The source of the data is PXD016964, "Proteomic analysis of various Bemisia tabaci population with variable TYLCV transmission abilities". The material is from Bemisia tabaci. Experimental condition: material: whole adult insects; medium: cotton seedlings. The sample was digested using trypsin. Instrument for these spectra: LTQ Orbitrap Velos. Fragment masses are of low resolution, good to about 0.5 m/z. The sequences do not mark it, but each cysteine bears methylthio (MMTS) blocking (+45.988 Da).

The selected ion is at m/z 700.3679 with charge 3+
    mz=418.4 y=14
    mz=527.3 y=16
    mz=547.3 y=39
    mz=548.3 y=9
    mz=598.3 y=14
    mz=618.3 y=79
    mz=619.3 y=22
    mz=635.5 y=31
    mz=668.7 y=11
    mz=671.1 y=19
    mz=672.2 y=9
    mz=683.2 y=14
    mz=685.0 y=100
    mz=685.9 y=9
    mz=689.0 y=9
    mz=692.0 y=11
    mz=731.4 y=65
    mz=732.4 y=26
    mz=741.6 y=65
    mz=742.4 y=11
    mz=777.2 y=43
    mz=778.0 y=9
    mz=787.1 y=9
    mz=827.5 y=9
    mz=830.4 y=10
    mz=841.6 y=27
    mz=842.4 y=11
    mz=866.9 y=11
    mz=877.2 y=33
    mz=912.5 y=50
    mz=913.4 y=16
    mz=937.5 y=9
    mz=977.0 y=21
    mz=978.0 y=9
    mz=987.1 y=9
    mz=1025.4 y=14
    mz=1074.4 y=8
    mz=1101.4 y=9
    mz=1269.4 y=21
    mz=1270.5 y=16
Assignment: LAENVASQVLDEVLAEAAEK (99%)
PTMs: none
Molecular formula: C90H151N23O34
Monoisotopic mass: 2098.0794 Da
Bonds covered: 10 of 19
Source protein: Uncharacterized protein (BEMITA_LOCUS8693, A0A9P0F336)
Protein positions: 648-667
Precursor neutral mass: 2098.082 Da
Order not fixed by the main ion series: L1-V5, S7-L10, D11-E12, A18-E19
Annotated peaks: 685.0 b13^2+; 618.3 y6; 731.4 y7; 741.6 b14^2+; 912.5 b9 or b18^2+; 777.2 b15^2+; 547.3 y5; 877.2 b17^2+; 635.5 b12^2+; 841.6 b16^2+; 732.4 y7 iso1; 619.3 y6 iso1; 977.0 b19^2+; 527.3 b5; 598.3 b6; 1025.4 b10; 830.4 y8; 787.1 y15^2+; 548.3 y5 iso1; 827.5 y16-H2O^2+